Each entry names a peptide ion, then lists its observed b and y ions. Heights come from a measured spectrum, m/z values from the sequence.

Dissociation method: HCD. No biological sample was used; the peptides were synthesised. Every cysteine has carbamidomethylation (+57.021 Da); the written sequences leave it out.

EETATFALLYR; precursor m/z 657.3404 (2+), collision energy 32
[175.119, 17] <y1>
[259.092, 30] <b2>
[338.182, 28] <y2>
[360.140, 10] <b3>
[391.732, 1] <y6++>
[431.177, 2] <b4>
[451.266, 35] <y3>
[532.225, 2] <b5>
[564.350, 43] <y4>
[635.388, 82] <y5>
[782.456, 97] <y6>
[883.504, 100] <y7>
[954.541, 42] <y8>
[1055.588, 56] <y9>
[1184.631, 1] <y10>

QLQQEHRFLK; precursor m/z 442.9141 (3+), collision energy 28
[147.113, 76] <y1>
[242.150, 20] <b2>
[260.197, 16] <y2>
[282.187, 6] <y4++>
[350.716, 76] <y5++>
[370.208, 6] <b3>
[407.265, 6] <y3>
[415.238, 42] <y6++>
[479.267, 72] <y7++>
[543.296, 100] <y8++>
[563.366, 22] <y4>
[590.815, 42] <b9++>
[599.838, 44] <y9++>
[700.425, 32] <y5>
[829.468, 22] <y6>
[957.526, 12] <y7>

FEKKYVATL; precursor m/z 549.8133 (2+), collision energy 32
[132.102, 40] <y1>
[233.150, 100] <y2>
[277.118, 41] <b2>
[304.187, 7] <y3>
[398.224, 4] <b6++>
[405.213, 5] <b3>
[411.758, 7] <y7++>
[433.742, 8] <b7++>
[476.279, 10] <y8++>
[484.266, 26] <b8++>
[533.308, 10] <b4>
[694.413, 15] <y6>
[696.372, 19] <b5>
[795.440, 30] <b6>
[822.508, 55] <y7>
[866.477, 50] <b7>
[951.551, 8] <y8>
[967.525, 14] <b8>

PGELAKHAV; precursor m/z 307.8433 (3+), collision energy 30
[118.086, 45] <y1>
[155.081, 52] <b2>
[189.123, 25] <y2>
[263.161, 4] <y5++>
[284.124, 100] <b3>
[319.703, 18] <y6++>
[326.182, 75] <y3>
[367.203, 12] <b7++>
[397.208, 34] <b4>
[402.722, 6] <b8++>
[412.735, 12] <y8++>
[454.277, 19] <y4>
[468.245, 12] <b5>
[525.314, 32] <y5>
[596.340, 5] <b6>
[638.398, 17] <y6>

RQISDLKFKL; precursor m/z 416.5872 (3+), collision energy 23
[132.102, 14] <y1>
[243.145, 3] <b4++>
[260.197, 2] <y2>
[268.184, 5] <y4++>
[285.167, 7] <b2>
[324.726, 92] <y5++>
[382.239, 1] <y6++>
[398.251, 8] <b3>
[407.265, 17] <y3>
[425.755, 2] <y7++>
[485.283, 3] <b4>
[494.782, 5] <b8++>
[535.360, 18] <y4>
[558.830, 20] <b9++>
[600.310, 100] <b5>
[648.444, 3] <y5>
[713.394, 10] <b6>
[763.471, 4] <y6>
[841.489, 5] <b7>
[850.503, 2] <y7>
[988.557, 2] <b8>

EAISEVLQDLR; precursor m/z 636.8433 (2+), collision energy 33
[175.119, 8] <y1>
[201.087, 40] <b2>
[288.203, 36] <y2>
[314.171, 6] <b3>
[401.203, 2] <b4>
[403.230, 10] <y3>
[530.246, 1] <b5>
[531.289, 20] <y4>
[629.314, 2] <b6>
[644.373, 50] <y5>
[743.441, 43] <y6>
[872.484, 28] <y7>
[959.516, 100] <y8>
[1072.600, 14] <y9>

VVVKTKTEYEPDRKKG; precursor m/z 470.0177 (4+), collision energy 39
[199.144, 28] <b2>
[204.134, 10] <y2>
[244.669, 9] <y4++>
[332.229, 3] <y3>
[350.709, 37] <y6++>
[415.230, 2] <y7++>
[488.330, 20] <y4>
[496.762, 6] <y8++>
[527.286, 12] <y13+++>
[527.355, 1] <b5>
[560.309, 8] <y14+++>
[561.283, 4] <y9++>
[589.327, 1] <b10++>
[593.332, 2] <y15+++>
[603.357, 9] <y5>
[611.807, 11] <y10++>
[675.854, 15] <y11++>
[700.410, 100] <y6>
[726.378, 25] <y12++>
[790.426, 18] <y13++>
[829.453, 18] <y7>
[839.960, 3] <y14++>
[992.516, 21] <y8>
[1121.559, 10] <y9>
[1222.606, 22] <y10>
[1350.701, 2] <y11>
[1451.749, 2] <y12>

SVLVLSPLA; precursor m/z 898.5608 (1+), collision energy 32
[187.108, 14] <b2>
[203.139, 9] <y2>
[300.192, 100] <y3>
[387.224, 28] <y4>
[399.260, 34] <b4>
[512.344, 9] <b5>

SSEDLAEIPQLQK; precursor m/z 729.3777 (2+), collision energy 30
[147.113, 4] <y1>
[175.071, 9] <b2>
[275.171, 6] <y2>
[304.114, 2] <b3>
[388.255, 11] <y3>
[419.141, 21] <b4>
[516.314, 1] <y4>
[532.225, 7] <b5>
[603.262, 6] <b6>
[613.367, 100] <y5>
[726.451, 23] <y6>
[732.305, 7] <b7>
[845.389, 2] <b8>
[855.493, 29] <y7>
[926.531, 50] <y8>
[1039.615, 12] <y9>
[1154.642, 9] <y10>

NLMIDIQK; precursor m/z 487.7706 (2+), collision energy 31
[147.113, 16] <y1>
[228.134, 34] <b2>
[275.171, 24] <y2>
[359.175, 12] <b3>
[374.207, 2] <y6++>
[388.255, 21] <y3>
[503.282, 29] <y4>
[616.366, 50] <y5>
[747.407, 100] <y6>
[860.491, 5] <y7>

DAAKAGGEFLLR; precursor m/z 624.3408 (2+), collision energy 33
[175.119, 8] <y1>
[187.071, 20] <b2>
[258.108, 6] <b3>
[386.203, 2] <b4>
[401.287, 1] <y3>
[457.241, 11] <b5>
[495.790, 22] <y9++>
[514.262, 2] <b6>
[531.309, 10] <y10++>
[548.355, 7] <y4>
[566.827, 6] <y11++>
[677.398, 2] <y5>
[734.420, 8] <y6>
[791.441, 57] <y7>
[847.394, 1] <b9>
[862.478, 100] <y8>
[990.573, 14] <y9>
[1061.610, 4] <y10>

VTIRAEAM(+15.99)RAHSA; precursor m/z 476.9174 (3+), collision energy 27
[177.087, 45] <y2>
[201.123, 11] <b2>
[314.146, 2] <y3>
[344.663, 2] <y6++>
[380.182, 12] <y7++>
[522.785, 5] <b9++>
[558.303, 11] <b10++>
[614.814, 32] <y11++>
[626.833, 100] <b11++>
[665.338, 68] <y12++>
[741.425, 2] <b7>

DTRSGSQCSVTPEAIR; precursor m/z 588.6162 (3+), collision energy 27
[175.119, 16] <y1>
[293.171, 27] <y5++>
[343.695, 10] <y6++>
[359.240, 6] <y3>
[366.667, 9] <b7++>
[446.683, 9] <b8++>
[488.283, 7] <y4>
[490.199, 5] <b9++>
[585.336, 100] <y5>
[590.257, 30] <b11++>
[604.269, 6] <b6>
[652.817, 4] <y12++>
[686.383, 85] <y6>
[732.327, 23] <b7>
[774.383, 4] <y14++>
[785.452, 25] <y7>
[872.484, 23] <y8>
[892.358, 7] <b8>
[979.390, 12] <b9>
[1032.514, 5] <y9>
[1078.458, 14] <b10>
[1179.506, 7] <b11>